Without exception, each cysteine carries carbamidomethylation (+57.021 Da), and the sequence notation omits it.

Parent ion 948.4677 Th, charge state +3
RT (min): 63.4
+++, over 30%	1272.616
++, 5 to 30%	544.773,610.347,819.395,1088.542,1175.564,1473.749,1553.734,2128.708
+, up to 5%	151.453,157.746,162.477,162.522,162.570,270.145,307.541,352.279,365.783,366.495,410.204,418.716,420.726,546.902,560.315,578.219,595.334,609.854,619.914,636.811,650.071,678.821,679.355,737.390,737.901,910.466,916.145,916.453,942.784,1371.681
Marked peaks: 819.395 (y7+), 410.204 (y7++), 1088.542 (y10+), 544.773 (y10++), 1175.564 (y11+), 1272.616 (y12+), 636.811 (y12++), 1371.681 (y13+), 1553.734 (b14-H2O+), 737.390 (b14-H3PO4++), 942.784 (precursor-NH3+++), 270.145 (int PAT)
ID: EGS(ph)PQDKRPVQAVVPSPATPSYPAER
Confidence: about even

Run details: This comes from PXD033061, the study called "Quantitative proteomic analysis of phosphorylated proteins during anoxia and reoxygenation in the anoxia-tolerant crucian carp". The origin of the sample is Carassius carassius. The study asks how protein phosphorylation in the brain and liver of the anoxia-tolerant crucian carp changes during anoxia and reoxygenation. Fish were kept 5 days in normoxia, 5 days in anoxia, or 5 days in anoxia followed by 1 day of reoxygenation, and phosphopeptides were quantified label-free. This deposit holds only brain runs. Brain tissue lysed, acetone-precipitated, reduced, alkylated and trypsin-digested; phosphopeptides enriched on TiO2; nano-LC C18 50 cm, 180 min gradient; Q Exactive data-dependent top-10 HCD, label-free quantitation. Recorded for this sample: material: brain; extract: phosphopeptides (TiO2 enrichment). Peptides were produced with trypsin as the protease. Source instrument: Q Exactive.